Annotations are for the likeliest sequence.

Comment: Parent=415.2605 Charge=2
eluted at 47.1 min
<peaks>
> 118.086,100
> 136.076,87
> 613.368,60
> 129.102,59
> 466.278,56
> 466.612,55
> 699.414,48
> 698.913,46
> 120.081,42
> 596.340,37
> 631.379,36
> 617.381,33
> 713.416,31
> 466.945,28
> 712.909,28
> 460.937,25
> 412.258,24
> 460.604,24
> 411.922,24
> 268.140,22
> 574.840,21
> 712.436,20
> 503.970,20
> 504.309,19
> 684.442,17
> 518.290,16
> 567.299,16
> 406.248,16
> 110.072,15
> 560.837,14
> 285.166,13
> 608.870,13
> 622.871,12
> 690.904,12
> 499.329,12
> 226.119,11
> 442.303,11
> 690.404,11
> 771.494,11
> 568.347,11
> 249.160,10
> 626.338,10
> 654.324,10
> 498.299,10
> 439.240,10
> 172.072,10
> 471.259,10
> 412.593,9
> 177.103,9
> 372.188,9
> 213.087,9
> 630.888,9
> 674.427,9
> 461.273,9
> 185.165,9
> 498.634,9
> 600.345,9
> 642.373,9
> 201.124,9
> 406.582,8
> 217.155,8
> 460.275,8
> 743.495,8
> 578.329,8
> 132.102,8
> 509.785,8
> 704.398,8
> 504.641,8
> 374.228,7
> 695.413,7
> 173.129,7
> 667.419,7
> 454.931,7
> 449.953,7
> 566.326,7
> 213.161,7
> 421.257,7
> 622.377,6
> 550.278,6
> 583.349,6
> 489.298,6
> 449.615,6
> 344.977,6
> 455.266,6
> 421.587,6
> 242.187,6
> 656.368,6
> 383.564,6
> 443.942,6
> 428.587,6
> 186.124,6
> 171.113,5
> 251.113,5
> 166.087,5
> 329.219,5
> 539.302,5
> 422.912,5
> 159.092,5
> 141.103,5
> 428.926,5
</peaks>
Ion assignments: 118.09 y1; 217.16 y2; 242.19 b2; 329.22 b3; 442.30 b4; 499.33 b5; 613.37 b6; 712.44 b7; 596.34 b6-NH3; 695.41 b7-NH3; 684.44 a7
Best candidate: KISIGNVV, probability 99%
Modified residues: none
Chemical formula: C37H68N10O11
Calculated monoisotopic mass: 828.5069 Da
Share of listed intensity explained: 18%
Neutral mass: 828.506 Da

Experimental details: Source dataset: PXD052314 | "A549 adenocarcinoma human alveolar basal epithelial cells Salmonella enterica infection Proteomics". The study's record names Escherichia coli and Homo sapiens. Recorded for this sample: strain: A549; material: cells. Protease treatment was omitted before the peptides were measured. How were the spectra acquired? On Orbitrap Exploris 480, using HCD.